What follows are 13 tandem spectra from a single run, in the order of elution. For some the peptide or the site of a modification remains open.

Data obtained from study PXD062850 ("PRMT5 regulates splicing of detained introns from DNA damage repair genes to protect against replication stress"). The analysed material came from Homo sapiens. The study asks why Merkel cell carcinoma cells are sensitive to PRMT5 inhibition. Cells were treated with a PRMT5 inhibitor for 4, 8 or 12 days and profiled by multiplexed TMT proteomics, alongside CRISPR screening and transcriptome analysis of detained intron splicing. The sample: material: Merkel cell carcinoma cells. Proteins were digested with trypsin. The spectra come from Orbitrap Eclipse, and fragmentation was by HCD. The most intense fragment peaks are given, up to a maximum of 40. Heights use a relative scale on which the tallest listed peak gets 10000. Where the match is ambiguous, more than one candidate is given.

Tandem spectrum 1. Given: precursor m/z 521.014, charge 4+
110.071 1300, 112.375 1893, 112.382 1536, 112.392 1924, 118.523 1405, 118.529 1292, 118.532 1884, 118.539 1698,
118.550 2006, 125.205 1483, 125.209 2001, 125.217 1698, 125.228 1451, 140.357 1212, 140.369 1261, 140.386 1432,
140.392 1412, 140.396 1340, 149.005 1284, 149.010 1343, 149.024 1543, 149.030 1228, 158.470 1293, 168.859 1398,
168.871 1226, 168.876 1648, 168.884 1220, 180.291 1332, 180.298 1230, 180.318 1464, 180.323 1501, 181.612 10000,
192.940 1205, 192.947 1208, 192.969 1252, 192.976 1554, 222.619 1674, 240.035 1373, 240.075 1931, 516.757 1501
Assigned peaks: none
Best hit: no confident match

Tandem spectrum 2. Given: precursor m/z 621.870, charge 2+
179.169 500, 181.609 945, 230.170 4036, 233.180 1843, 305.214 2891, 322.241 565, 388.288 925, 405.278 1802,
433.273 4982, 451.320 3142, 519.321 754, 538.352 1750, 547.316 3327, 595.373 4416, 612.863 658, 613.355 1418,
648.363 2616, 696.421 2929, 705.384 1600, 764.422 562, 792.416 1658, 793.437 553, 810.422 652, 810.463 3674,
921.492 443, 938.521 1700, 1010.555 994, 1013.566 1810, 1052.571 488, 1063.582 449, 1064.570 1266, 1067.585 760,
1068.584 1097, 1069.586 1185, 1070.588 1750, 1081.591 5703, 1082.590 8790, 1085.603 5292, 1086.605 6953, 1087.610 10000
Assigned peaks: none
Best hit: not identified

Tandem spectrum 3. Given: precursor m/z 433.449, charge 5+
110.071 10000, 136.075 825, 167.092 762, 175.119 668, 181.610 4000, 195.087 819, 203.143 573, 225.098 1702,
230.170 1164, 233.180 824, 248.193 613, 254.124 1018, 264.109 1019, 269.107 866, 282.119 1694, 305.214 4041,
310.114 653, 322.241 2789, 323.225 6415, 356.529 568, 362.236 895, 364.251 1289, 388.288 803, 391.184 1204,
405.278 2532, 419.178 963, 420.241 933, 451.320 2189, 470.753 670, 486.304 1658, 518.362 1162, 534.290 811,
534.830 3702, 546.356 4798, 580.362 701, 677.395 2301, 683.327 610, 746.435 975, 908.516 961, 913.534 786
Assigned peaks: none
Best hit: unassigned

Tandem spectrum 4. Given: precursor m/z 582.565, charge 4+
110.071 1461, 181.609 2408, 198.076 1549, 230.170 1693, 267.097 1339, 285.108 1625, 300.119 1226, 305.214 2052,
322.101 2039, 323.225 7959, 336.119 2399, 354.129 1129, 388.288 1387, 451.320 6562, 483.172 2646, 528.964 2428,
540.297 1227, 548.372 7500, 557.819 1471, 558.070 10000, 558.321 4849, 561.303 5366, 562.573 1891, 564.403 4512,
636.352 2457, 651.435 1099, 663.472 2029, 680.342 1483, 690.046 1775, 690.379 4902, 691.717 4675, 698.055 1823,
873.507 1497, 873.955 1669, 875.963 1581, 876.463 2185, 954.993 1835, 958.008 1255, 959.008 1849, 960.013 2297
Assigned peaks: none
Best hit: no reliable match

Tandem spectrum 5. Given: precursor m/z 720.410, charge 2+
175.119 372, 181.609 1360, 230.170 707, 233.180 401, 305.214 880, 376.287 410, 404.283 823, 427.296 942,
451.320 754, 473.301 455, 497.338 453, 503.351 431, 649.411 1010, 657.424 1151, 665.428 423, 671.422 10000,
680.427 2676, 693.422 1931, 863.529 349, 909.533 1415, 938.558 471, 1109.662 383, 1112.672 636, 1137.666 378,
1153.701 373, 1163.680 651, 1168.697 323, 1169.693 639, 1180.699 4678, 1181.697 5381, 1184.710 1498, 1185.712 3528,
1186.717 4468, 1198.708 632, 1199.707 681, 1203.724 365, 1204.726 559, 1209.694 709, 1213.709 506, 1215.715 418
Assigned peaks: none
Best hit: none found

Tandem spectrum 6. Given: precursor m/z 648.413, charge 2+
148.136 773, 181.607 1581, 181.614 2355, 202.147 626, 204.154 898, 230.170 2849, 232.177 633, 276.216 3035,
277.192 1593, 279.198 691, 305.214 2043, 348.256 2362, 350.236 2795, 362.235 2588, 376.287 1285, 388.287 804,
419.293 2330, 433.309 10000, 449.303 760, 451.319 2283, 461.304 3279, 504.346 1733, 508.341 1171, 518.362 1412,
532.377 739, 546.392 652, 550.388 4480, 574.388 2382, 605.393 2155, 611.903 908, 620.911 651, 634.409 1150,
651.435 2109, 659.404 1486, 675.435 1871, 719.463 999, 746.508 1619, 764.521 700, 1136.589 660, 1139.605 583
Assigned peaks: none
Best hit: no confident match

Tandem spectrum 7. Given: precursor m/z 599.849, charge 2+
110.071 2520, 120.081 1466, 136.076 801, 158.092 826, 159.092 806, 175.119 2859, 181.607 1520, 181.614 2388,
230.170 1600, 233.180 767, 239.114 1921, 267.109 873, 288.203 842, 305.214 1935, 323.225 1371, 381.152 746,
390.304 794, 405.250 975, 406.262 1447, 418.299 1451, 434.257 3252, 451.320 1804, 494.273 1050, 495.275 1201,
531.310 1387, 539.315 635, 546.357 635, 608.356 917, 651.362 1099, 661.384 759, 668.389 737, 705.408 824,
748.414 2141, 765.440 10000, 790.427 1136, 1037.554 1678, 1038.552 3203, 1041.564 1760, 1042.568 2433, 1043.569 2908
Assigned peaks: none
Best hit: no peptide assigned

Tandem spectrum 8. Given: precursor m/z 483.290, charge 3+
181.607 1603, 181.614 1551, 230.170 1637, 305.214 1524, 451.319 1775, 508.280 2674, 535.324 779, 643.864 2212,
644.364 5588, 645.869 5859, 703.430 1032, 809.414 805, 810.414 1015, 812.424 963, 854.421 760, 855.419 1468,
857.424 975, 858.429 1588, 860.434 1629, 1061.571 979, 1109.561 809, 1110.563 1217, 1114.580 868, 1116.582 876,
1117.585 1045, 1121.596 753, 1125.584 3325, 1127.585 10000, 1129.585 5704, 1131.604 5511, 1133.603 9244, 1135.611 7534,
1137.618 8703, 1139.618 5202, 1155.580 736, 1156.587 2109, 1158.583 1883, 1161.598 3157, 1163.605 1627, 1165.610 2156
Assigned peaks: none
Best hit: unassigned

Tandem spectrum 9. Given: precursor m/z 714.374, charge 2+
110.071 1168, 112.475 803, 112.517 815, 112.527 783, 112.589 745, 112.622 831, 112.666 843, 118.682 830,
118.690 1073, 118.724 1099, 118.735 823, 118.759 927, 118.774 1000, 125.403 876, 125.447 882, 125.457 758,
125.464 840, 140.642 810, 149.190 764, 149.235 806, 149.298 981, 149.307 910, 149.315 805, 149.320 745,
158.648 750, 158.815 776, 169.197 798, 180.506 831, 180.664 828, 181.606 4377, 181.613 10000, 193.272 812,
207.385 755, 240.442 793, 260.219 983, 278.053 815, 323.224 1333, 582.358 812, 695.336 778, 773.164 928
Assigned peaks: none
Best hit: unassigned

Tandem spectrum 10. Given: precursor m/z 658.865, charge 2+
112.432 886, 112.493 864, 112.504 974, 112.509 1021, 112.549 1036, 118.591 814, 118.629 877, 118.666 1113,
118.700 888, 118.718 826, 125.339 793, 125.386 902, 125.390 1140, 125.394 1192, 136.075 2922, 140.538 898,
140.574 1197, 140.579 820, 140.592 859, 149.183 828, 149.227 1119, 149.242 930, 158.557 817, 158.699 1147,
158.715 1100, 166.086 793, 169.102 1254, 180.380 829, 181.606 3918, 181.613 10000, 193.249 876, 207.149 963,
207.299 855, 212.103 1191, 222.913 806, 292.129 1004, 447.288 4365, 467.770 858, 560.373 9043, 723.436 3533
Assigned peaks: none
Best hit: unidentified

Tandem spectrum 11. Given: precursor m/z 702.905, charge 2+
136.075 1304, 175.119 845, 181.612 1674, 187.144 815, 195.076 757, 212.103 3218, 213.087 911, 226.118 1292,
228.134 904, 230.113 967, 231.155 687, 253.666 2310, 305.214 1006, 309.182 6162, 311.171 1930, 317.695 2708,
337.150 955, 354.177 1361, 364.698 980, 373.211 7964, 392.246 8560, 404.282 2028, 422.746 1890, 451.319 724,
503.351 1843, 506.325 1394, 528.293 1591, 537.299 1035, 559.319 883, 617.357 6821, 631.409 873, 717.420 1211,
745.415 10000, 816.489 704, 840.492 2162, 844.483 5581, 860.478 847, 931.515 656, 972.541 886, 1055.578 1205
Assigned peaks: 305.214 = intact tag, 354.177 = int. PQQ, 392.246 = b1, 617.357 = b3, 717.420 = a4, 745.415 = b4, 816.489 = a5, 844.483 = b5, 972.541 = b6, 1055.578 = b7-H2O
Best hit: (+304.21)-SPQQVQTLLS, probability 80%

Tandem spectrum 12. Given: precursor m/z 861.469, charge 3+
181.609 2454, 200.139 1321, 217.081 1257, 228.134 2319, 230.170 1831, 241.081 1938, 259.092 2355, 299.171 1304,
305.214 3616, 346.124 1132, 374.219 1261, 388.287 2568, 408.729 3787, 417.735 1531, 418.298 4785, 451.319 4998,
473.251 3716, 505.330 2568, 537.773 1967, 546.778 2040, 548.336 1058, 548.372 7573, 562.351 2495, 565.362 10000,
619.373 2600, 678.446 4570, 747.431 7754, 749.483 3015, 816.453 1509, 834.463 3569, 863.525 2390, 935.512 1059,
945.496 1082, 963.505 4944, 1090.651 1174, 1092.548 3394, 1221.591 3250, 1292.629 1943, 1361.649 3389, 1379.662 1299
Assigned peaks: none
Best hit: no confident match

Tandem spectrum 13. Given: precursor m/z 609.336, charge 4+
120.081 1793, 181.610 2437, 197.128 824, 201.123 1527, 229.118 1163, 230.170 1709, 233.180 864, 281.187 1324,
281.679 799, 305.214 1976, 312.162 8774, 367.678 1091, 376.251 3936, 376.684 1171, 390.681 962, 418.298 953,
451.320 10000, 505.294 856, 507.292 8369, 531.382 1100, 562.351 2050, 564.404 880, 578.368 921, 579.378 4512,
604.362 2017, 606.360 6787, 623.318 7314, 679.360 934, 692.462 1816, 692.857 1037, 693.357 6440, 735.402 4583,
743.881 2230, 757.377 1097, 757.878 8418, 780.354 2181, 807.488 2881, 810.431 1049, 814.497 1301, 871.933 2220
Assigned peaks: none
Best hit: not identified